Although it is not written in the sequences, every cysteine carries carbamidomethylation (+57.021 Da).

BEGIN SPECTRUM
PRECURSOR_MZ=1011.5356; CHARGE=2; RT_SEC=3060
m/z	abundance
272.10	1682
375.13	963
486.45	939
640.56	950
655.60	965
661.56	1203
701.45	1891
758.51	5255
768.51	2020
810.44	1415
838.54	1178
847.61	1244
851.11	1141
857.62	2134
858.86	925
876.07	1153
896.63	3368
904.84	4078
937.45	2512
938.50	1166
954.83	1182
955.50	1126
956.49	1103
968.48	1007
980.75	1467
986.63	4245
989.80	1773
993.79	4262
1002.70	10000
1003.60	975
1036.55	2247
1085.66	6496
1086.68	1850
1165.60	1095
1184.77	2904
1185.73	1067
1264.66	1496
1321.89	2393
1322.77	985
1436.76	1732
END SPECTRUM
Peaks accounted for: p-H2O 2+ 1002.70, y11 1085.66, y8 758.51, y10 986.63, y19 2+ 904.84, y12 1184.77, b10 937.45, y13 or b14 1321.89, b11 1036.55, y9 857.62, y15 2+ 768.51, b8 or y7 701.45, y11 iso1 1086.68, y14 1436.76, y2 or b3 272.10, b13 1264.66, a9 810.44, y17 2+ 847.61, y13 2+ or b14 2+ 661.56, b9 838.54, b10 iso1 938.50, y18 2+ or b19 2+ 876.07, b12 1165.60, y12 iso1 1185.73, y4 486.45
Possible peptides: {"LTGGTGVDHVVEVGGTGTLPR": "99%"}
PTMs: none; Calculated monoisotopic mass: 2021.0542 Da; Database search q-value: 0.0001; Observed mass: 2021.057 Da

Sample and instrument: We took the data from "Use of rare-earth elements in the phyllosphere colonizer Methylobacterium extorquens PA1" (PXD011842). The sample was sourced from Methylorubrum extorquens PA1. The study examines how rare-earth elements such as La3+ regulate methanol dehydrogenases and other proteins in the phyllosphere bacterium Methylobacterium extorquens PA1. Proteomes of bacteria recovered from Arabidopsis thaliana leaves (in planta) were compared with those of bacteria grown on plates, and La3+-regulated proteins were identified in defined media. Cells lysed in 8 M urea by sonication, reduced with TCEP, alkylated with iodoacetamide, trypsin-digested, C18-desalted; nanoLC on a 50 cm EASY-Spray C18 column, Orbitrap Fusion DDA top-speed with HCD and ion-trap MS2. Recorded for this sample: strain: PA1; material: bacterial cells. Digest: trypsin. Setup: Orbitrap Fusion, HCD. Fragment m/z values are accurate only to about 0.5.